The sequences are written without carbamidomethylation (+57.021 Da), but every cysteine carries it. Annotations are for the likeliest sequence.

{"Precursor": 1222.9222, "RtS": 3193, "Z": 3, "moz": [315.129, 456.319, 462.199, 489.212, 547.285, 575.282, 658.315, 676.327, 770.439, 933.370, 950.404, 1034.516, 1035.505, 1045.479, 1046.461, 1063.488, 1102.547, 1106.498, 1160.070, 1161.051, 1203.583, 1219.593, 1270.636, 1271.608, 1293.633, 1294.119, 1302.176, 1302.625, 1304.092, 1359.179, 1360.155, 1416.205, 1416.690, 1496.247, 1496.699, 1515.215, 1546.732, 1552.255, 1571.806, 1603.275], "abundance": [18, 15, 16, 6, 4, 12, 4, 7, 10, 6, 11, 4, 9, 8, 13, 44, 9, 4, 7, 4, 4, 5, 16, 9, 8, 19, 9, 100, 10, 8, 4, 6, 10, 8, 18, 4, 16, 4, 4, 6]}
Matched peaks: 456.319 y4, 770.439 y7 +GQE, 1102.547 y20²⁺, 1160.070 y21²⁺ +N(+0.98), 1203.583 y22²⁺ +S, 1302.625 y24²⁺ +PT, 1359.179 y25²⁺ +I, 1416.205 y26²⁺ +N, 1546.732 y28²⁺ +TC, 1603.275 y29²⁺ +L, 315.129 b3 +NAE, 462.199 b4 +F, 575.282 b5 +L, 676.327 b6 +T, 950.404 b8 +CN, 1063.488 b9 +I, 1270.636 y24-CH4SO²⁺, 1293.633 y24-H2O²⁺, 1294.119 y24-NH3²⁺, 658.315 b6-H2O, 933.370 b8-NH3, 1045.479 b9-H2O, 1046.461 b9-NH3, 547.285 a5, 489.212 internal LTCN
Candidate peptides: {"NAEFLTCNIPTSN(+0.98)ASNNM(+15.99)VTTEKVENGQEPVIK": "moderate, 65%", "NAEFLTCNIPTSNASNNM(+15.99)VTTEKVEN(+0.98)GQEPVIK": "very low, 10%", "NAEFLTCNIPTSNASNN(+0.98)M(+15.99)VTTEKVENGQEPVIK": "very low, 5%", "NAEFLTCNIPTSNASN(+0.98)NM(+15.99)VTTEKVENGQEPVIK": "very low, 5%"}
Positional isomers that this scan does not fully resolve.
Species: Homo sapiens; Observed mass: 3665.745 Da

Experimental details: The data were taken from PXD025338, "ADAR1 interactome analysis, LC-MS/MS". The origin of the sample is Homo sapiens. The sample: strain: HEK-293T; material: cells. The protease here was trypsin. The measurements used Q Exactive as the mass spectrometer and HCD for fragmentation.